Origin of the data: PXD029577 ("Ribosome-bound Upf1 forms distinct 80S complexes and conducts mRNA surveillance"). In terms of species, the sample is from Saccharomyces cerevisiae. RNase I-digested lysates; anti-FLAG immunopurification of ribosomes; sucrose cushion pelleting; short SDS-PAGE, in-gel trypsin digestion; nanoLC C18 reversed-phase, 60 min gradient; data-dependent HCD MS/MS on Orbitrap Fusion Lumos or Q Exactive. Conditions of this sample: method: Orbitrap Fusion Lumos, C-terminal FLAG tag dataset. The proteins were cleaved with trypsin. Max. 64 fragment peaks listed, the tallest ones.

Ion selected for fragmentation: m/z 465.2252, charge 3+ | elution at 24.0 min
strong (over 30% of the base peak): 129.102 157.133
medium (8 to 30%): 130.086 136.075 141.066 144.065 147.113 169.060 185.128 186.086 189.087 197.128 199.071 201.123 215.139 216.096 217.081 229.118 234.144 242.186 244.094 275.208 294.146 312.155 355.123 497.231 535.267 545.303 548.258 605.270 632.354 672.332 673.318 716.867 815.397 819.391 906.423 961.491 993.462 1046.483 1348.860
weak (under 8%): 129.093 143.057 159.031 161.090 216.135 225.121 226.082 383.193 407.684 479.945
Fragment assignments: 129.102 (y1-H2O); 130.086 (y1-NH3); 147.113 (y1); 157.133 (a2); 185.128 (b2); 216.135 (y2-H2O); 234.144 (y2); 383.193 (b4-H2O); 497.231 (y9^2+); 535.267 (y5); 605.270 (y11^2+); 672.332 (y6); 819.391 (y7); 906.423 (y8); 993.462 (y9)
Peptide: ALDTSSFHDSVSK
ID confidence: 99%
Molecular formula: C59H92N16O23 | Calculated mass: 1392.6521 Da | Explained intensity: 48% | Protein: Phosphatidylinositol N-acetylglucosaminyltransferase GPI3 subunit (SPT14, P32363) | Order taken from the database: A1-L2, D3-T4, D9-V11